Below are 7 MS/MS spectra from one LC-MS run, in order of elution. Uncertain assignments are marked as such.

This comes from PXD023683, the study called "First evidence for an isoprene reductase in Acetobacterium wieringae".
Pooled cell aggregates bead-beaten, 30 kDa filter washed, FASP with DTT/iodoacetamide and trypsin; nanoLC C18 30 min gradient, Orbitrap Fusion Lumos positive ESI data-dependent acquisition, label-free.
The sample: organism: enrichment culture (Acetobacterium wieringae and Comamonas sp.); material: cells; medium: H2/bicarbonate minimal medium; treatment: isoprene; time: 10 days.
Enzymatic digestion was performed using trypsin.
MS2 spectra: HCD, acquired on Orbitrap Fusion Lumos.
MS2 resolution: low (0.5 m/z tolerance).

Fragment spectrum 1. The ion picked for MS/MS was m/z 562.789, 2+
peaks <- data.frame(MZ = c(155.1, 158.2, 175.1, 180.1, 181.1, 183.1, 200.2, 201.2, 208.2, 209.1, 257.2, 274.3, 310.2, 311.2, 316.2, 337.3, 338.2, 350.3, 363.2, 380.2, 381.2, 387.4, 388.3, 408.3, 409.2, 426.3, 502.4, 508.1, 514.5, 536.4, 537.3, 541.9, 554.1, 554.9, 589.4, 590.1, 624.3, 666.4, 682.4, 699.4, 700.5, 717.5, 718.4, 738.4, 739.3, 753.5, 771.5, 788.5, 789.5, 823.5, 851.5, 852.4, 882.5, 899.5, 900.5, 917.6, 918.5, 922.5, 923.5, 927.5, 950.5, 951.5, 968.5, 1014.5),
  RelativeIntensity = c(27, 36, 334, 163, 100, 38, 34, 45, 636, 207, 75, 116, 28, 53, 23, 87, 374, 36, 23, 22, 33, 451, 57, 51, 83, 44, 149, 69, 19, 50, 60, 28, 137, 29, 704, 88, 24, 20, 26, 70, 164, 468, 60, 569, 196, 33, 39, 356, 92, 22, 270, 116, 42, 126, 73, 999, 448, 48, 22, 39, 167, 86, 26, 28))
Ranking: no confident match

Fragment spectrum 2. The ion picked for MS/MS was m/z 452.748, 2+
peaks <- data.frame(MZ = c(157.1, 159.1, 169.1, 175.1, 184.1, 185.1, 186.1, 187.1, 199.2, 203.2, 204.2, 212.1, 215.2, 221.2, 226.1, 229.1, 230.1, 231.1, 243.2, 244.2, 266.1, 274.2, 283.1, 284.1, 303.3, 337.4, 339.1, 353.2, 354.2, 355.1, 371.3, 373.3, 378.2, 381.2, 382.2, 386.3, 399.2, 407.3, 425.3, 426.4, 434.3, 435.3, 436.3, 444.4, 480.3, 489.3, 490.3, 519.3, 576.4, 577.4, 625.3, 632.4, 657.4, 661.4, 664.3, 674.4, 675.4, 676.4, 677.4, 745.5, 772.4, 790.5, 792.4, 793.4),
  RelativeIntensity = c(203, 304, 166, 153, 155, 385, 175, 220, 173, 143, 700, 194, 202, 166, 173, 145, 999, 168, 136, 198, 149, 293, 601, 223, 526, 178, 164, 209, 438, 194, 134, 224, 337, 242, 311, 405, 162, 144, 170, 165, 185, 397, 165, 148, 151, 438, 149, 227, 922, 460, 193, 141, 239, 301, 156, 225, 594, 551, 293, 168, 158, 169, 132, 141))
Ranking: no peptide assigned

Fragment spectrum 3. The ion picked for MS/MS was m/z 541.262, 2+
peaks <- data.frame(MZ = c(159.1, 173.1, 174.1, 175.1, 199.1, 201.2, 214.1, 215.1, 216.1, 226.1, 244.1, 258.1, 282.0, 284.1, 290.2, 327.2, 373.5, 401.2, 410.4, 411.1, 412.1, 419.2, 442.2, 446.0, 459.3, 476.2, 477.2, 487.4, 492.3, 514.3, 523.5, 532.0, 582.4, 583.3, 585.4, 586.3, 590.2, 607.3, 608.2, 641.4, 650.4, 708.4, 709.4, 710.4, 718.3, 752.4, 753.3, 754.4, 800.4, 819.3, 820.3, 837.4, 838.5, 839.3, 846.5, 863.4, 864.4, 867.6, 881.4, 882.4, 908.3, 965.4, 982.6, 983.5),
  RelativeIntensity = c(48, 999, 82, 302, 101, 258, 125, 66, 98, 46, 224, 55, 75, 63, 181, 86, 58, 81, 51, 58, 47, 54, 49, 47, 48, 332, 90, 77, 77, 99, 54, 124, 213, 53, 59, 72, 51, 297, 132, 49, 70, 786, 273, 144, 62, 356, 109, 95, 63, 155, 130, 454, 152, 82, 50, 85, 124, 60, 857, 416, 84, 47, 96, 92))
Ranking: {"SIEGLYEDR": "very likely, 95%"}
Molecular formula: C46H72N12O18
Peak labels:
  173.1 a2
  881.4 y7
  882.4 y7 M+1
  752.4 y6
  175.1 y1
  201.2 b2
  582.4 y4
  290.2 y2
  864.4 y7-NH3
  753.3 y6 M+1
  863.4 y7-H2O
  401.2 y3-H2O
  419.2 y3
  583.3 y4 M+1

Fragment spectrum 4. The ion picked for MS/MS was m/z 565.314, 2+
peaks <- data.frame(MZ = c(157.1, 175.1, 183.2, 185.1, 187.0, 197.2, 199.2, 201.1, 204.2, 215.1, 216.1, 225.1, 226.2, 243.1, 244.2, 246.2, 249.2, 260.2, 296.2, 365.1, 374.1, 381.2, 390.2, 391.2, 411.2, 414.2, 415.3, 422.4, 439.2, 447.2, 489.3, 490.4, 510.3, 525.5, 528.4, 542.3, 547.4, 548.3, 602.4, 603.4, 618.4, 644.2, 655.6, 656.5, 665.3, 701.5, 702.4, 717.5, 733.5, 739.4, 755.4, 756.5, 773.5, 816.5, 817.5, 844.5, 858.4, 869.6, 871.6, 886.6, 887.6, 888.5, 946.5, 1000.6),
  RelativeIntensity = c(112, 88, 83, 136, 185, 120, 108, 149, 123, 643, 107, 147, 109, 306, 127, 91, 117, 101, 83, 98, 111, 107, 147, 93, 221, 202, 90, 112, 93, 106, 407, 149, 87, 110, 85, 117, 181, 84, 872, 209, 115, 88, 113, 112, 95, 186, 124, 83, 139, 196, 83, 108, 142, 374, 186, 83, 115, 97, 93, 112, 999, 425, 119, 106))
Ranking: {"EIADVIVTNR": "near certain, 99%"}
Molecular formula: C48H84N14O17
Peak labels:
  887.6 y8
  602.4 y5
  215.1 a2
  888.5 y8 M+1
  489.3 y4
  816.5 y7
  243.1 b2
  411.2 b4-H2O
  603.4 y5 M+1
  701.5 y6
  817.5 y7 M+1
  490.4 y4 M+1
  225.1 b2-H2O
  390.2 y3
  1000.6 y9
  175.1 y1
  510.3 b5-H2O
  528.4 b5
  296.2 b3-H2O

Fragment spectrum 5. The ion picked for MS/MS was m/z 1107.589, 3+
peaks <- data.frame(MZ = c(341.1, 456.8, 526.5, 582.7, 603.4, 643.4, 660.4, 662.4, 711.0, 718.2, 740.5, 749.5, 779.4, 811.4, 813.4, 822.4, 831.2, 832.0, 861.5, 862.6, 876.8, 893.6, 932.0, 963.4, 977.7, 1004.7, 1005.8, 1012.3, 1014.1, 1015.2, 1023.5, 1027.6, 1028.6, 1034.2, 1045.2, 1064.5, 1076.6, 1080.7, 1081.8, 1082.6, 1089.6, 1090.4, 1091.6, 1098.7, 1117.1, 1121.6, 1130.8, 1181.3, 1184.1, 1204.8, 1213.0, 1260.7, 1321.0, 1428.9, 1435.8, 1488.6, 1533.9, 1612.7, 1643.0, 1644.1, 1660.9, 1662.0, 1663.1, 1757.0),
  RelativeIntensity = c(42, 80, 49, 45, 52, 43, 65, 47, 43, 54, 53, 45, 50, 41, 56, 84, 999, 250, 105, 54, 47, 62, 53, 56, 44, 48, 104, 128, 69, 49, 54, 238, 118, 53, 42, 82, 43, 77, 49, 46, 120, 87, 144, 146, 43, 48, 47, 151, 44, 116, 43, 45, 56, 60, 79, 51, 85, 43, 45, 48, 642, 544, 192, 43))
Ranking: no peptide assigned

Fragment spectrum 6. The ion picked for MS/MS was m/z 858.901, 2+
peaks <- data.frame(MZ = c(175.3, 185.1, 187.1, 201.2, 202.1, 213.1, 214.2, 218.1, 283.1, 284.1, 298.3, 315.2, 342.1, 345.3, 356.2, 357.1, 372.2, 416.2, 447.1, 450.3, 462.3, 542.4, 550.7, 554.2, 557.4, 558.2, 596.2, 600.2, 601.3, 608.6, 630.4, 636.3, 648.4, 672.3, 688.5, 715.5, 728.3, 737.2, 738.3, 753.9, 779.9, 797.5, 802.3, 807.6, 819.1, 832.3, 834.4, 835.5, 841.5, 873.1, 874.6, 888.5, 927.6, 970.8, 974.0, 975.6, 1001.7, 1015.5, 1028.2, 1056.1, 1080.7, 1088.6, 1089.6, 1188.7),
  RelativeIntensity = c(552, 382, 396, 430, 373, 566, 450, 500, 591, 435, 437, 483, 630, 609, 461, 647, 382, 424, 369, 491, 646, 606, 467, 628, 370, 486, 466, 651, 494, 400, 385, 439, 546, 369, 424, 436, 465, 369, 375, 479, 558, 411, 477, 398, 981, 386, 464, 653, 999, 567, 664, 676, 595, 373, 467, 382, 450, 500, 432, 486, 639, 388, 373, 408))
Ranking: not identified

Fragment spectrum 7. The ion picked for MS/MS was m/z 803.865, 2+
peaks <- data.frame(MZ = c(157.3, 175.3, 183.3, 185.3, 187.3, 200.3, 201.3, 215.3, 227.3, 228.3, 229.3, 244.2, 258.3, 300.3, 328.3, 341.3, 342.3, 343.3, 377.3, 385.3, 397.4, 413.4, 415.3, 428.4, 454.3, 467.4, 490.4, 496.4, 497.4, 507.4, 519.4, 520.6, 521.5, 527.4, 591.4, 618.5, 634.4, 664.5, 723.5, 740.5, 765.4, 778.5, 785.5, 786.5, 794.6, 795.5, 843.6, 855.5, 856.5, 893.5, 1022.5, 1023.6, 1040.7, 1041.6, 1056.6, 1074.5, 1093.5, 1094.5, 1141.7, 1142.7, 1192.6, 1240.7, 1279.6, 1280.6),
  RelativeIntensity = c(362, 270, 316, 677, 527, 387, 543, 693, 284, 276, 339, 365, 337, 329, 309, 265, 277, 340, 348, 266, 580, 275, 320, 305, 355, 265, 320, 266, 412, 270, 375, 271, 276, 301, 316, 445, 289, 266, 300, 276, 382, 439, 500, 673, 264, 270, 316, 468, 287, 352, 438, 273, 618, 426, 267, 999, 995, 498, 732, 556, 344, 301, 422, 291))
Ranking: {"DVLSVAEDGSDGWEK": "near certain, 99%"}
Molecular formula: C68H103N17O28
Peak labels:
  1093.5 y10
  215.3 b2
  397.4 b4-H2O
  187.3 a2
  1094.5 y10 M+1
  778.5 y7
  1022.5 y9
  1279.6 y12
  519.4 y4
  893.5 y8
  1192.6 y11
  300.3 a3
  415.3 b4
  328.3 b3
  1280.6 y12 M+1
  634.4 y5
  1023.6 y9 M+1
  496.4 b5-H2O